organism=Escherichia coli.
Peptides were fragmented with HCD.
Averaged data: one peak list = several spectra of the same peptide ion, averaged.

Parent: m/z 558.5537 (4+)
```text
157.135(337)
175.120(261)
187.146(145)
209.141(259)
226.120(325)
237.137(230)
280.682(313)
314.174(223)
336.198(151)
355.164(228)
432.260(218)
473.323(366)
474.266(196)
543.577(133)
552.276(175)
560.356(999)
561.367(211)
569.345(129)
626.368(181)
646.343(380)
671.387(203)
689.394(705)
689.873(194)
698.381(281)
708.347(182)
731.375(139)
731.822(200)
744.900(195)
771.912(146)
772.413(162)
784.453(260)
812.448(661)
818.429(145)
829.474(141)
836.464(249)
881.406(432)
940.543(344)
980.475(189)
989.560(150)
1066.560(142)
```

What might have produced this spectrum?
IGRELGWKPQETFESGIRK
Assignment confidence: 0.99

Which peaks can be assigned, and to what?
226.120 is int(PQ); 280.682 is y5^2; 336.198 is y6-H2O^2; 355.164 is int(PQE); 473.323 is y4; 560.356 is y5; 561.367 is y5 13C; 569.345 is b5; 626.368 is b6; 646.343 is y11^2; 671.387 is y6-H2O; 689.394 is y6; 698.381 is b12^2; 771.912 is b13^2; 772.413 is b13^2 13C; 784.453 is a7; 812.448 is b7; 836.464 is y7; 940.543 is b8; 1066.560 is y9

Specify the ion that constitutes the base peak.
Peak at m/z 560.356, assigned y5: the last 5 residues (SGIRK), charge 1+.

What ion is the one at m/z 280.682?
Identity of m/z 280.682: y5^2 - the last 5 residues (SGIRK), charge 2+.